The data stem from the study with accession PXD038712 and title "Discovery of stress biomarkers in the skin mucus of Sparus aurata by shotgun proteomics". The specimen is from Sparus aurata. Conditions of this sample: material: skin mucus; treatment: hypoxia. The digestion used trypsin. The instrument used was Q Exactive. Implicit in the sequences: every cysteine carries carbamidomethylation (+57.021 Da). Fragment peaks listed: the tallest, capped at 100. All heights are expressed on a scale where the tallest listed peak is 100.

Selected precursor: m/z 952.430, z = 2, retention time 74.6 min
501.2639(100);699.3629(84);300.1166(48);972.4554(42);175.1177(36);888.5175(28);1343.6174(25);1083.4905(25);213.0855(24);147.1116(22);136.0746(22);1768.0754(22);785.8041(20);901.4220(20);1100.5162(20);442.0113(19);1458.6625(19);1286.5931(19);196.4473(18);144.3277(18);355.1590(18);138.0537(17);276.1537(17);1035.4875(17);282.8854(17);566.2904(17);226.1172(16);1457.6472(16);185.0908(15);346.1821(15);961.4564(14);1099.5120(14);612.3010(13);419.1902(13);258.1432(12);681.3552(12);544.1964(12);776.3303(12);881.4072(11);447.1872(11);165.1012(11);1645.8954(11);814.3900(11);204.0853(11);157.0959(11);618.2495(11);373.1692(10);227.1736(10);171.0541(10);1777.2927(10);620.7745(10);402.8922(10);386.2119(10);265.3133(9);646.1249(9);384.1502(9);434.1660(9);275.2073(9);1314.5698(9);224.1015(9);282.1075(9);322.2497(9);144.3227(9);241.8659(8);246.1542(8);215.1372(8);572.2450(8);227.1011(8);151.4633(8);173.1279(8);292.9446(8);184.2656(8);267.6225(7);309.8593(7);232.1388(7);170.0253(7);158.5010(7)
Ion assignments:
147.11 y1+
157.10 a2+
185.09 b2+
213.09 internal-PD
226.12 internal-PQ
258.14 y2-H2O+
276.15 y2+
282.11 b3-H2O+
300.12 b3+
355.16 internal-PQE
419.19 a4+
434.17 internal-DFNG
447.19 b4+
501.26 y4+
544.20 b5-NH3+
618.25 b6+
681.36 y6-H2O+
699.36 y6+
814.39 y7+
901.42 y8+
972.46 y9+
1083.49 y10-NH3+
1100.52 y10+
1286.59 y11+
1343.62 y12+
1457.65 y13+
1458.66 y13+ 13C
Hits:
1. SPDFNGWQASDPTPQEK [0.99]
PTMs: none
Formula: C83H118N22O30
Explained intensity: 51%
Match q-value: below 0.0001
From protein: Protein-glutamine gamma-glutamyltransferase 2 (TGM2, A0A671XK09)
Residues: 343-359
Species: Sparus aurata